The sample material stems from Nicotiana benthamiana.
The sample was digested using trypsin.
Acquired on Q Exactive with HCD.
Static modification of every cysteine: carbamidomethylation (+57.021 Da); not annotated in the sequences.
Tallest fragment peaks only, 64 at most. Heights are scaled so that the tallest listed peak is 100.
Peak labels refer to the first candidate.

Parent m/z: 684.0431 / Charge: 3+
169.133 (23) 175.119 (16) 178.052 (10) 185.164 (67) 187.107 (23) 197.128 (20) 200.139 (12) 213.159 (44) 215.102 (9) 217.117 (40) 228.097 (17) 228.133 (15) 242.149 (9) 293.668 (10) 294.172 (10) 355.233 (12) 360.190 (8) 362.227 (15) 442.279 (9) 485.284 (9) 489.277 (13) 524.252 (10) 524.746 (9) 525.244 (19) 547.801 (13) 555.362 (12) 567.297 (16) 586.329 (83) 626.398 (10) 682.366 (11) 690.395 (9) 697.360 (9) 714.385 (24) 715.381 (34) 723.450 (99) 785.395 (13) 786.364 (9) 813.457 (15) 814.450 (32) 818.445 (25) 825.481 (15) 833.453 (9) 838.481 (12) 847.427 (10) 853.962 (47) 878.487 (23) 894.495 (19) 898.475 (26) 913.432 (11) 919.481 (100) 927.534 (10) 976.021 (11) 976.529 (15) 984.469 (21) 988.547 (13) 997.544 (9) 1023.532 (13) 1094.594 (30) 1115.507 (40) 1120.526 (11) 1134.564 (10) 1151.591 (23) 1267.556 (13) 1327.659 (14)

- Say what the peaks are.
    442.279 y4
  555.362 y5
  626.398 y6
  723.450 y7
  362.227 y7^2
  838.481 y8
  818.445 y15^2
  853.962 y16^2
  919.481 y17^2
  976.021 y18^2
  213.159 b2
  1327.659 b12
  185.164 a2
  976.529 y18^2 13C

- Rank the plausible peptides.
  VLMATNRPDTLDPALLRPG
Match probability: 0.99
Alternative assignments: none

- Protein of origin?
  26S protease regulatory subunit 7 homolog A-like (LOC104236687, A0A1U7XDM0, Nicotiana sylvestris), residues 313 to 331 (not unique: other genes encoding it, 4).

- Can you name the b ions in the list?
  b2 and b12.

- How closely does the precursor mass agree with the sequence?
  Since the calculated m/z is 684.0420, the error works out to +1.6 ppm.